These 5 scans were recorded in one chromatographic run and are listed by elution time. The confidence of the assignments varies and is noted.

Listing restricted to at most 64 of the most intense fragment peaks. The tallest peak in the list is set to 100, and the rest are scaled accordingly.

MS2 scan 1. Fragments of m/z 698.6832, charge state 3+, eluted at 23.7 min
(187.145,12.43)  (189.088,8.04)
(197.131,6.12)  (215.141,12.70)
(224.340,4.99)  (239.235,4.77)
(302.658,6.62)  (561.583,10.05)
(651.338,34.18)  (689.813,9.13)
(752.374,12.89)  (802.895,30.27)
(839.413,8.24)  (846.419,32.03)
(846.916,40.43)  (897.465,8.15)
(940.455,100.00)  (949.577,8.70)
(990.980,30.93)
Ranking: {"LTSTSTSDTQNINNSAQRR": "highly likely"}
Fragment matches:
940.455,y17 2+
846.916,y15 2+ isotope
651.338,y11 2+
846.419,y15 2+
990.980,y18 2+
802.895,y14 2+
752.374,y13 2+
215.141,b2
187.145,a2
189.088,internal TS
197.131,b2-H2O

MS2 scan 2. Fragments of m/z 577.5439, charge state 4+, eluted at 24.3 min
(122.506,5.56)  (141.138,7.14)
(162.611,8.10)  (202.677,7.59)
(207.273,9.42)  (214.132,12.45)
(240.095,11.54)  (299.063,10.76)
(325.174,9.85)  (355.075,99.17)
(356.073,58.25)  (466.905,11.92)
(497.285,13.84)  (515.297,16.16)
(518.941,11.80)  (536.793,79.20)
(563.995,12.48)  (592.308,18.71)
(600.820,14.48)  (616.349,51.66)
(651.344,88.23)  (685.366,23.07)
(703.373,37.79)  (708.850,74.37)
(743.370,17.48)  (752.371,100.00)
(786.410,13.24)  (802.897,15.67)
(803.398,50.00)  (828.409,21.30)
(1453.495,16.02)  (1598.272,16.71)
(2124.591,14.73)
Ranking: {"GRLTSTSTSDTQNINNSAQRR": "highly likely"}
Fragment matches:
752.371,y13 2+
651.344,y11 2+
536.793,y9 2+
708.850,y12 2+
616.349,b6
703.373,b7
685.366,b7-H2O
828.409,y7-NH3
592.308,y10-NH3 2+
743.370,y13-H2O 2+
515.297,b5
802.897,y14 2+
600.820,y10 2+
497.285,b5-H2O
786.410,b8-H2O
214.132,b2

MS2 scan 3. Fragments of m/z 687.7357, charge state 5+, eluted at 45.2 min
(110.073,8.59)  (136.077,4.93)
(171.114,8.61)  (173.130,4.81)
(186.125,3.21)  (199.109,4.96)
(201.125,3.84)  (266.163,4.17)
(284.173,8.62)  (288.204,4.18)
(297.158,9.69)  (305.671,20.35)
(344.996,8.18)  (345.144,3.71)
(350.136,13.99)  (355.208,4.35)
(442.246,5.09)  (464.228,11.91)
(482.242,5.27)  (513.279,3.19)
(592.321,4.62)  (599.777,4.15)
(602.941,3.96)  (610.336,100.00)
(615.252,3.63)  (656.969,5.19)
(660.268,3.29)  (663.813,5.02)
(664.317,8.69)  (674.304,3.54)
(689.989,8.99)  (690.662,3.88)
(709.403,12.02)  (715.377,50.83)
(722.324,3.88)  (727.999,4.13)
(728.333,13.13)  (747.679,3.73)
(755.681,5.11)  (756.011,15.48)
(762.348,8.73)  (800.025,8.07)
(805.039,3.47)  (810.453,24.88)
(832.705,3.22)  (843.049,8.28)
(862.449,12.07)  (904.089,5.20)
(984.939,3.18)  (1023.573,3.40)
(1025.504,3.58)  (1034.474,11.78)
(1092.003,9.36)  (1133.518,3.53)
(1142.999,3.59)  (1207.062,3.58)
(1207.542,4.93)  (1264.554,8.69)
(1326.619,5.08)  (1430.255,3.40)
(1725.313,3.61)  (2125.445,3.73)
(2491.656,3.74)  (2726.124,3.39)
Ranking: {"TPSLNGYHNNLDPMHNYVNTENVTVPASAHK": "highly likely"}
Fragment matches:
610.336,y6
810.453,y8
305.671,y6 2+
709.403,y7
464.228,internal PASAH
1034.474,b18 2+
297.158,y6-NH3 2+
689.989,b18 3+
284.173,y2
171.114,a2
110.073,imm(H)
656.969,b17 3+
442.246,y4
1326.619,b12
663.813,b12 2+
199.109,b2
136.077,imm(Y)
173.130,internal SL-CO
592.321,y6-H2O
355.208,y3
266.163,y2-H2O
727.999,b19 3+
201.125,internal SL
345.144,internal NTE
1133.518,b20-NH3 2+
1023.573,y10
513.279,y5
984.939,b17 2+

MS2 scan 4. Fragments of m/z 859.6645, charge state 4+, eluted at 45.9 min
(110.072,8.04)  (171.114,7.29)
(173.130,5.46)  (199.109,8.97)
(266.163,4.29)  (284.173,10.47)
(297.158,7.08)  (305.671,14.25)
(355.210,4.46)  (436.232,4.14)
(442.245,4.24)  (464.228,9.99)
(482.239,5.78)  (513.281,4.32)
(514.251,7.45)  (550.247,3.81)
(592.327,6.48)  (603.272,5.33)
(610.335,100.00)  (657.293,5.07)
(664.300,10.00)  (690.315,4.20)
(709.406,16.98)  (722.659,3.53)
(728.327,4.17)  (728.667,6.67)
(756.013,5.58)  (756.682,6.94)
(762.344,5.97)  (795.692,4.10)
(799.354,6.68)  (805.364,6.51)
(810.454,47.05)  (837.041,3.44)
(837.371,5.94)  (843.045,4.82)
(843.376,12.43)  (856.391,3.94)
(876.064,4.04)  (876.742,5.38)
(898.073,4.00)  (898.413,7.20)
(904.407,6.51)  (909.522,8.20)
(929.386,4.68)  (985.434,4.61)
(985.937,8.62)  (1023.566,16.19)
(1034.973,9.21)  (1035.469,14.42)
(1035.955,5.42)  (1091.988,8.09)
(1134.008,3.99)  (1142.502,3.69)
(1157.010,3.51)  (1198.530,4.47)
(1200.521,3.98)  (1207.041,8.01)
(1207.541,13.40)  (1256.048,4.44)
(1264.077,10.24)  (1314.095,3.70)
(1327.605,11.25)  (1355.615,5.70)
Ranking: {"TPSLN(deam)GYHNNLDPMHNYVNTENVTVPASAHK": "more likely than not", "TPSLNGYHNN(deam)LDPMHNYVNTENVTVPASAHK": "less likely"}
The site of the modification is ambiguous.
Fragment matches for the first candidate:
610.335,y6
810.454,y8
709.406,y7
1023.566,y10
1035.469,b18 2+ isotope
305.671,y6 2+
1207.541,b21 2+ isotope
843.376,b22 3+ isotope
1327.605,b12
284.173,y2
1264.077,b22 2+
664.300,b12 2+
464.228,internal PASAH
1034.973,b18 2+
199.109,b2
909.522,y9
1091.988,b19 2+
110.072,imm(H)
1207.041,b21 2+
514.251,b5
171.114,a2
297.158,y6-NH3 2+
728.667,b19 3+ isotope
592.327,y6-H2O
1355.615,b24-NH3 2+
657.293,b17 3+
843.045,b22 3+
985.434,b9
1198.530,b21-NH3 2+
355.210,y3
513.281,y5
266.163,y2-H2O
442.245,y4
690.315,b18 3+
728.327,b19 3+
876.064,b23 3+
1134.008,b20-NH3 2+
550.247,b10 2+
1142.502,b20 2+

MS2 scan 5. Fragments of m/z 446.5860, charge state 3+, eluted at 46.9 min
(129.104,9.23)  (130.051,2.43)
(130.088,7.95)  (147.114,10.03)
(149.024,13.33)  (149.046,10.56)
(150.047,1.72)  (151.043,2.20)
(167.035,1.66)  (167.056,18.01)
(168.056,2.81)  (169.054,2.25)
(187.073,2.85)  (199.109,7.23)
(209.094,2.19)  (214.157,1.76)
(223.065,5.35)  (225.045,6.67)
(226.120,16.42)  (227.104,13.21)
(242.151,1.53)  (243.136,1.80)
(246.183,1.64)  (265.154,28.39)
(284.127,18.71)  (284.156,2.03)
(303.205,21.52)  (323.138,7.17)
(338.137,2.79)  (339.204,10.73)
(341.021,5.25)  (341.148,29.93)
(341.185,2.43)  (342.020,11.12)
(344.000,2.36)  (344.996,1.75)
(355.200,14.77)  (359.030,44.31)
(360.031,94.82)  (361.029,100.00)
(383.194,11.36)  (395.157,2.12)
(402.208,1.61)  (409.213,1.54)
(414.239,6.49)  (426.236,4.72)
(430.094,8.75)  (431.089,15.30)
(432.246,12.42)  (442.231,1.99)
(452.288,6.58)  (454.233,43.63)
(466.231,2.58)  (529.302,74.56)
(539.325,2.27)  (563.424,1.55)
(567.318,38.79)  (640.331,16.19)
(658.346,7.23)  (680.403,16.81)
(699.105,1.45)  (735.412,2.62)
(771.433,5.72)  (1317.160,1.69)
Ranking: {"DPQILLEPEGVK": "almost certain"}
Fragment matches:
529.302,y5
454.233,b4
567.318,b5
341.148,b3
265.154,y5 2+
303.205,y3
284.127,internal PEG
680.403,b6
640.331,y6-H2O
432.246,y4
383.194,internal PEGV
339.204,internal PQI
147.114,y1
129.104,y1-H2O
130.088,y1-NH3
658.346,y6
323.138,b3-H2O
452.288,internal PQIL
414.239,y4-H2O
771.433,y7
426.236,a4
539.325,a5
246.183,y2

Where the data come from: Sample: Homo sapiens. Enzyme: trypsin. Fragmentation was done with HCD.